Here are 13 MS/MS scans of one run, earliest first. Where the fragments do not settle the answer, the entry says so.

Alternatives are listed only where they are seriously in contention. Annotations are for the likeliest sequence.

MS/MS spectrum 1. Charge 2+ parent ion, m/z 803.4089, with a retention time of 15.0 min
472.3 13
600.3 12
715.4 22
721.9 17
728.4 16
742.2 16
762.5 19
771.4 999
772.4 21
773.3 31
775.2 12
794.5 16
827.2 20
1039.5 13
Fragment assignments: no ion series assigned
Putative peptide: [+229.1629]-ELQQVM[+15.9949]EAQER
Estimated probability: 90%

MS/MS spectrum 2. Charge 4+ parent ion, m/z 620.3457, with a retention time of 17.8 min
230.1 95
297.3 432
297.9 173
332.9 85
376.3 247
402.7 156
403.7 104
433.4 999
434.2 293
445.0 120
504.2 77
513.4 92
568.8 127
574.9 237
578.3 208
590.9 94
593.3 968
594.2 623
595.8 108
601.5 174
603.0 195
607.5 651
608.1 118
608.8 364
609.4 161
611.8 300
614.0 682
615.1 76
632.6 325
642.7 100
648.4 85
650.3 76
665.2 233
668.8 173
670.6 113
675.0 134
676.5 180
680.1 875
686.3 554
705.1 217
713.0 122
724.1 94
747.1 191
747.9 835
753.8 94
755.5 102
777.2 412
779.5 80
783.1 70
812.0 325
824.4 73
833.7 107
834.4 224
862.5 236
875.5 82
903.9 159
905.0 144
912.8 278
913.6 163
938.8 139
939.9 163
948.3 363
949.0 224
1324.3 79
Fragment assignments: no ion series assigned
Putative peptide: no peptide assigned

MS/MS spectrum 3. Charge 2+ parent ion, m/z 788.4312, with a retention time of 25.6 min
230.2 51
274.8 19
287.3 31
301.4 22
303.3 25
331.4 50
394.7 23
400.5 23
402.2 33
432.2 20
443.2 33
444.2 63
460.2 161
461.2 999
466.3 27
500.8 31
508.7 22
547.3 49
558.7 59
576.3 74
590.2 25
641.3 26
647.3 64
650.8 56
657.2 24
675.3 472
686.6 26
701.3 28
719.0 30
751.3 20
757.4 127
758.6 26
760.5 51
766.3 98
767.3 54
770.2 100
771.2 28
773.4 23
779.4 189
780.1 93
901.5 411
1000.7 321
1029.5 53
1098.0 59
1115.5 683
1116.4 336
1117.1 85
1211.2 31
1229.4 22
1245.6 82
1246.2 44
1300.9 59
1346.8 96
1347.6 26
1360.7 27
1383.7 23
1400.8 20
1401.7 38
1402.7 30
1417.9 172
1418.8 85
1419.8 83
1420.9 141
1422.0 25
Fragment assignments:
a1	303.3
y7++	394.7
a2	432.2
y4-NH3	444.2
b2	460.2
y4	461.2
b3	547.3
y5	576.3
a4	647.3
y6 or b4	675.3
a5	760.5
precursor-H2O++	779.4
y8	901.5
b7	1000.7
y9	1029.5
b8	1115.5
b8 isotope	1116.4
y11	1245.6
b11-H2O	1383.7
b11	1401.7
b11 isotope	1402.7
Putative peptide: [+229.1629]-TESQLIVDNATR
Estimated probability: 99%

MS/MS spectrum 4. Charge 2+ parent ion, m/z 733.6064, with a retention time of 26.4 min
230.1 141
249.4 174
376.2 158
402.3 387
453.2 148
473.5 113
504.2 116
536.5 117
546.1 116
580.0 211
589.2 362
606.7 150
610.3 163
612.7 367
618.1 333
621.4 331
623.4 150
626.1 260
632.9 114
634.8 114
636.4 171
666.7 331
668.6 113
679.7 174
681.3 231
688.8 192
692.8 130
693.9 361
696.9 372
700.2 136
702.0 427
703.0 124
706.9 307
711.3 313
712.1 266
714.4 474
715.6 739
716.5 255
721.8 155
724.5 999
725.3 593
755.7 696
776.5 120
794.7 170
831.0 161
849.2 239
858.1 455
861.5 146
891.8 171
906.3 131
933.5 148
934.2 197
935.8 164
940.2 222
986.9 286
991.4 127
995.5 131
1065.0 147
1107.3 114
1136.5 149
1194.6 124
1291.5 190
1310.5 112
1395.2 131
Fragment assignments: no ion series assigned
Putative peptide: no peptide assigned

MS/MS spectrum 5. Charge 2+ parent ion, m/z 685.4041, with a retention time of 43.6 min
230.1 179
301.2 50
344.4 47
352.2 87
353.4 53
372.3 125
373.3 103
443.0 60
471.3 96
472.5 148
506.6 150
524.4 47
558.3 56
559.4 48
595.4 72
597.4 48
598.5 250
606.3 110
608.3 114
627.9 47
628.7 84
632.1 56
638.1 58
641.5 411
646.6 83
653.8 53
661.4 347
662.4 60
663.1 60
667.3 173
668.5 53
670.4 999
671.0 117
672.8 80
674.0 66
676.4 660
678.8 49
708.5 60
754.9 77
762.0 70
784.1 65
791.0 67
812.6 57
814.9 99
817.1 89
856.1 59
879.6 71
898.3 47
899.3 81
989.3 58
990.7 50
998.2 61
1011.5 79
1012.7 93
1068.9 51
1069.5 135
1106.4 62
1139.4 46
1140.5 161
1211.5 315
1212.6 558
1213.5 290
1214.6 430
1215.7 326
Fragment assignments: no ion series assigned
Putative peptide: no confident match

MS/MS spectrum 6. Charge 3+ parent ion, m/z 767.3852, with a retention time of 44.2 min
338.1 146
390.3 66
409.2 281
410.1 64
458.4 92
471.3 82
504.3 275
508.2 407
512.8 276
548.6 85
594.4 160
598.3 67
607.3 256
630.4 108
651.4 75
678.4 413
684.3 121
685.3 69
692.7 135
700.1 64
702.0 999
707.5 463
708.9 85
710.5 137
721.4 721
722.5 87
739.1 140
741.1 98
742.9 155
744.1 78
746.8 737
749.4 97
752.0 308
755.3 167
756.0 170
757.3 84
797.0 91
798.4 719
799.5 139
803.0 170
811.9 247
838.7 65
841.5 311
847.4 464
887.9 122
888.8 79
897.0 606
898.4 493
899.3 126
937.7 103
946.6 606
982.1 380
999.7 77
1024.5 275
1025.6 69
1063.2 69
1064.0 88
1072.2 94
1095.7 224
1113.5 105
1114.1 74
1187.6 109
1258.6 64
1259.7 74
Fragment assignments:
y2	338.1
y3	409.2
y3 isotope	410.1
b2	458.4
y4	508.2
b8++	594.4
y5	607.3
b9++	651.4
y6	678.4
b4	684.3
b4 isotope	685.3
b10++	702.0
b11-H2O++	721.4
y13-H2O++	742.9
y13++	752.0
b5	798.4
b5 isotope	799.5
b12-H2O++	803.0
b12++	811.9
y7	841.5
b13++	847.4
b14++	897.0
y8	898.4
y8 isotope	899.3
b15-H2O++	937.7
b15++	946.6
b16++	982.1
b7	1024.5
b7 isotope	1025.6
b17++	1064.0
y10	1113.5
b8	1187.6
y11-H2O	1258.6
Putative peptide: [+229.1629]-VEPENPEYNTGYAVVAYR
Estimated probability: 99%

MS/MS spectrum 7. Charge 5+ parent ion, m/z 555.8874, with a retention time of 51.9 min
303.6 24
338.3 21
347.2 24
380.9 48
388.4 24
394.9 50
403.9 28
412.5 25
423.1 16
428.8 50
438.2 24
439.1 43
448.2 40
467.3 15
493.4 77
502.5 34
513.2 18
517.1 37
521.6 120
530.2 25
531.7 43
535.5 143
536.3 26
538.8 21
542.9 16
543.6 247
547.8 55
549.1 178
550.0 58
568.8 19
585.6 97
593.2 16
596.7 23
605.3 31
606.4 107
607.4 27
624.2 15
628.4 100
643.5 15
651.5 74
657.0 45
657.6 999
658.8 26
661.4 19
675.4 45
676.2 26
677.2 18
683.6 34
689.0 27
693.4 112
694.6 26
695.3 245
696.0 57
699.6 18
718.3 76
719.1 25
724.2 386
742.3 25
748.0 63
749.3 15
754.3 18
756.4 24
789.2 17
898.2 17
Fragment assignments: no ion series assigned
Putative peptide: no confident match

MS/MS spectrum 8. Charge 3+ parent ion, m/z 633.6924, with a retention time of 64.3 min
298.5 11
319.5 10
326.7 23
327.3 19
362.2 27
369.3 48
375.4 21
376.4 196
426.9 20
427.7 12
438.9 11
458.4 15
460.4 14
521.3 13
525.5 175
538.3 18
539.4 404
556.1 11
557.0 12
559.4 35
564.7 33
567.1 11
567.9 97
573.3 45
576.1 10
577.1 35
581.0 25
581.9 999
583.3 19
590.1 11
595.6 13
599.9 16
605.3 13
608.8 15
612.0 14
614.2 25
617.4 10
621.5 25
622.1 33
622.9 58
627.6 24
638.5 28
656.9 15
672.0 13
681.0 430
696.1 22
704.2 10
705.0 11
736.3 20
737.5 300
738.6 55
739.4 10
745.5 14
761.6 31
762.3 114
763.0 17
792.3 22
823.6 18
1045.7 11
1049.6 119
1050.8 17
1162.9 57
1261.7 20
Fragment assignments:
y4++	369.3
y1	376.4
b7++	525.5
y2	539.4
b8++	581.9
y3-NH3	621.5
y3	638.5
b10++	681.0
y4	737.5
y4 isotope	738.6
b11++	762.3
b7	1049.6
b7 isotope	1050.8
b9	1261.7
Putative peptide: [+229.1629]-VFETDNNIVVYK[+229.1629]
Estimated probability: 99%

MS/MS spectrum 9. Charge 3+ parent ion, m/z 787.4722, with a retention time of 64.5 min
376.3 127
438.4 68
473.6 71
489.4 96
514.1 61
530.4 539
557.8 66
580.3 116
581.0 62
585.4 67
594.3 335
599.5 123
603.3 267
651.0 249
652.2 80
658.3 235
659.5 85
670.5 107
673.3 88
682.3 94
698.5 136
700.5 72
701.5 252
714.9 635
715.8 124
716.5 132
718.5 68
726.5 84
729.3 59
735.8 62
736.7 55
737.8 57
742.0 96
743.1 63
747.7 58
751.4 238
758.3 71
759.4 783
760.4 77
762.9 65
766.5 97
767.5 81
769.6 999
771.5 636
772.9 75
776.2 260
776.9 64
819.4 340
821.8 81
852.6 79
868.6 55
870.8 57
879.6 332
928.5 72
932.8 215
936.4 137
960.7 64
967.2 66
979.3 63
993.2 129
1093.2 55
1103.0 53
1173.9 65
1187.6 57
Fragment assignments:
y1	376.3
y2	489.4
b5++	530.4
b6++	594.3
y3	603.3
b7++	651.0
b2-H2O	698.5
y4-H2O	700.5
y4-NH3	701.5
b8++	714.9
b2	716.5
y4	718.5
b9++	771.5
y5	819.4
b11++	879.6
y6	932.8
b12++	936.4
b13++	993.2
b6	1187.6
Putative peptide: [+229.1629]-K[+229.1629]ETELQLQLTDNLK[+229.1629]
Estimated probability: 99%

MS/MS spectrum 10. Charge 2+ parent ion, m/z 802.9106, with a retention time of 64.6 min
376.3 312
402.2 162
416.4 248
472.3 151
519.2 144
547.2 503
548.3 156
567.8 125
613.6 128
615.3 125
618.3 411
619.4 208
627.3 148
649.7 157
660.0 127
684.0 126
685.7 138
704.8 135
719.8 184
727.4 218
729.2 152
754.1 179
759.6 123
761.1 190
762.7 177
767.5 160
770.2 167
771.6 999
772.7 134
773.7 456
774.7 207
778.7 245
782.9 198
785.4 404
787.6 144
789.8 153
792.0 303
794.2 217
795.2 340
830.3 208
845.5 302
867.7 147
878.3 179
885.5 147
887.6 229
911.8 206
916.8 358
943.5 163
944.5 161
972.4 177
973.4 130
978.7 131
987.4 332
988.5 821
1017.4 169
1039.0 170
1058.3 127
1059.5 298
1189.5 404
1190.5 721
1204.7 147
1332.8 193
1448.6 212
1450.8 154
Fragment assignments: no ion series assigned
Putative peptide: unassigned

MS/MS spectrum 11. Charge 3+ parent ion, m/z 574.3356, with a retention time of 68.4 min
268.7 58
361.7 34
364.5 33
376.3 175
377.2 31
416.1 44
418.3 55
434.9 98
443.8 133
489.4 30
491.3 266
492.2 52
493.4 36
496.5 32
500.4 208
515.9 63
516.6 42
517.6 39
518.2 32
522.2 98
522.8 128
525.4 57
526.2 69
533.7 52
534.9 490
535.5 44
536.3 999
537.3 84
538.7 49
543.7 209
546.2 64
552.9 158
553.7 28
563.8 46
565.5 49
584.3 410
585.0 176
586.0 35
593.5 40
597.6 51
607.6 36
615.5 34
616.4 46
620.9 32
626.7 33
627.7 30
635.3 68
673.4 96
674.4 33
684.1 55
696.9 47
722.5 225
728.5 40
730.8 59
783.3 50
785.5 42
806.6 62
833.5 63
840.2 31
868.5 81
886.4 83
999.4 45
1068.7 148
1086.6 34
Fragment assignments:
y1	376.3
y1 isotope	377.2
y5++	418.3
b6-H2O++	434.9
b6++	443.8
b7-H2O++	491.3
b7++	500.4
y2-H2O	518.2
b8-H2O++	534.9
y2	536.3
y2 isotope	537.3
b8++	543.7
b9-H2O++	584.3
y3	635.3
b10++	673.4
y4	722.5
b5	785.5
b6-H2O	868.5
b6	886.4
b8-H2O	1068.7
b8	1086.6
Putative peptide: [+229.1629]-LLEEATISVC[+57.0215]K[+229.1629]
Estimated probability: 99%

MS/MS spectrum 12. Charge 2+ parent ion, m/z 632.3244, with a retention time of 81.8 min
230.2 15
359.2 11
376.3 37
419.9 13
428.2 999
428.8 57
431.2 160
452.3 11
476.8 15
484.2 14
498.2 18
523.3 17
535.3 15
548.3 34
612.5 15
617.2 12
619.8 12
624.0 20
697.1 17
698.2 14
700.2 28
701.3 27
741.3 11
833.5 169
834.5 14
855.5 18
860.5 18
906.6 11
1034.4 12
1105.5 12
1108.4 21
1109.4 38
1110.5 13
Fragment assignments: no ion series assigned
Putative peptide: none found

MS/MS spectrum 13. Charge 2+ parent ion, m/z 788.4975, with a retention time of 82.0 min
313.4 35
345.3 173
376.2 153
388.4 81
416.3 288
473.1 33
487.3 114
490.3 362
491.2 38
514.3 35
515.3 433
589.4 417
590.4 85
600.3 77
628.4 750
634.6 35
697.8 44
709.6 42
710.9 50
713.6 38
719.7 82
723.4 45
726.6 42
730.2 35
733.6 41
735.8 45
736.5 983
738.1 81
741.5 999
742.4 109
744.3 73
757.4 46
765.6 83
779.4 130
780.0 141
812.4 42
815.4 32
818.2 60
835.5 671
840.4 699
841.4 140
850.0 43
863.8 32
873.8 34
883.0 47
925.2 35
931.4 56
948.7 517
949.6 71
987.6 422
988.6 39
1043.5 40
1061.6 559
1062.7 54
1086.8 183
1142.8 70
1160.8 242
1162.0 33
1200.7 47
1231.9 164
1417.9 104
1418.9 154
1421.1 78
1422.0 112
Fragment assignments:
b1	345.3
y1	376.2
a2	388.4
b2	416.3
a3	487.3
y2	490.3
y2 isotope	491.2
b3	515.3
y3	589.4
y3 isotope	590.4
a4	600.3
b4	628.4
b5-H2O	723.4
y4	736.5
b5	741.5
b5 isotope	742.4
precursor-H2O++	779.4
y5	835.5
b6	840.4
b6 isotope	841.4
y6	948.7
y6 isotope	949.6
b7	987.6
b7 isotope	988.6
y7	1061.6
y7 isotope	1062.7
b8	1086.8
y8-H2O	1142.8
y8	1160.8
y8 isotope	1162.0
b9	1200.7
y9	1231.9
Putative peptide: [+229.1629]-DAVLLVFVNK[+229.1629]
Estimated probability: 99%

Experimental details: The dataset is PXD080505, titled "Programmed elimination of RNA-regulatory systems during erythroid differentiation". The study covers Homo sapiens and Mus musculus. Sample details: material: sorted blood reticulocytes; method: TMT multiplexed, SPS-MS3 with FAIMS; fraction: BPRP fraction 08. Digestion enzyme: trypsin. MS/MS fragmentation: CID. Expect fragment mass errors of up to 0.5 m/z.